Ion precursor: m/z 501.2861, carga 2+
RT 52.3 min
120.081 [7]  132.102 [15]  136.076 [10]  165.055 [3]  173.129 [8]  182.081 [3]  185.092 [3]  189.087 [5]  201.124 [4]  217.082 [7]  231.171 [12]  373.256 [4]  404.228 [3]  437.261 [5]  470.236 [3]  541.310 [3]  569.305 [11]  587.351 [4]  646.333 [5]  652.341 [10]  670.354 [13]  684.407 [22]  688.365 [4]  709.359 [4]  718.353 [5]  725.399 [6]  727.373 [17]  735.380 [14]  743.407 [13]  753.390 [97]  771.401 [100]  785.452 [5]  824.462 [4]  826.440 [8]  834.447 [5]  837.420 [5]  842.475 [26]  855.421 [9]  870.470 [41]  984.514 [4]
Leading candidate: SPREVTTVL [very high, 99%]
PTMs: none
Elemental formula: C43H76N12O15
Error: +2.3 ppm
Matched intensity: 68%
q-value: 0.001
Precursor neutral mass: 1000.558 Da
Peak assignments: 132.102 y(1), 173.129 internal VT-CO, 185.092 b(2), 201.124 internal VT, 231.171 y(2), 470.236 b(4), 541.310 a(5), 569.305 b(5), 652.341 b(6)-H2O, 670.354 b(6), 743.407 a(7), 753.390 b(7)-H2O, 771.401 b(7), 842.475 a(8), 870.470 b(8)

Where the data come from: The sample analysed here came from Homo sapiens. Conditions of this sample: material: primary tumor tissue (large intestine); clinical group: colorectal adenocarcinoma; extract: HLA class I peptides (W6/32 immunoprecipitation). The peptides were not produced by a protease digestion step. Mass spectrometer: Orbitrap Ascend.